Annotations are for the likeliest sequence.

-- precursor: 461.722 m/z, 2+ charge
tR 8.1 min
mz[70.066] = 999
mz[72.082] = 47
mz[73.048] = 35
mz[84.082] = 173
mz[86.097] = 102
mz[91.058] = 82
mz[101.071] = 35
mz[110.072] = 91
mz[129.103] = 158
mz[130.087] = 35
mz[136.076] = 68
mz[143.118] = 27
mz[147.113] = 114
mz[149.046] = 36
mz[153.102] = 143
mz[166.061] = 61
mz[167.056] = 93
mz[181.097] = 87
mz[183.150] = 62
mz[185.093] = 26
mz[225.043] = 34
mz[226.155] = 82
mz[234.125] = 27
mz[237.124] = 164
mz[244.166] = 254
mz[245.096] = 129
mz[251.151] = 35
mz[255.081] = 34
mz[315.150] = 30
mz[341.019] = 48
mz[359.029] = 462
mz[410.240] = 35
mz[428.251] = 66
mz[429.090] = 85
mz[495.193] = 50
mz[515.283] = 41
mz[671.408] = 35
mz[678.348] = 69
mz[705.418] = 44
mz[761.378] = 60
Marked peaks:
70.07,imm P
84.08,imm K-NH3
129.10,y1-H2O
130.09,y1-NH3
136.08,imm Y
147.11,y1
181.10,b2-CH4SO
185.09,internal SP
226.16,y2-H2O
244.17,y2
245.10,b2
410.24,y4-H2O
428.25,y4
495.19,b4
515.28,y5
678.35,y6
Call: PM[Oxidation]YSPSPK
How sure: 99%
Chemical formula: C41H63N9O13S; Calculated monoisotopic mass: 921.4266 Da; Bond coverage: 5 of 7; From protein: Glutamine synthetase (glnA, A0A0K2G9R8); Organism: Nitrospira moscoviensis

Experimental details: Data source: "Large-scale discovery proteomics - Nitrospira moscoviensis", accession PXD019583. The sample comes from Nitrospira moscoviensis. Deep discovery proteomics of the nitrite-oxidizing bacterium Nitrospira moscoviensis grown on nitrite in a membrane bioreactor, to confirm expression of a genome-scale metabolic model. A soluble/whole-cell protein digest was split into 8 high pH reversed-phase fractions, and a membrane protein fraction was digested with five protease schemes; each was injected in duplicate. Recorded for this sample: strain: M-1; genome: NZ_CP011801.1; material: cells; medium: NOB mineral salts medium with nitrite; setting: membrane bioreactor, steady state; extract: membrane protein fraction (DDM solubilised). Cleavage enzyme: trypsin. The peptides were measured on Q Exactive.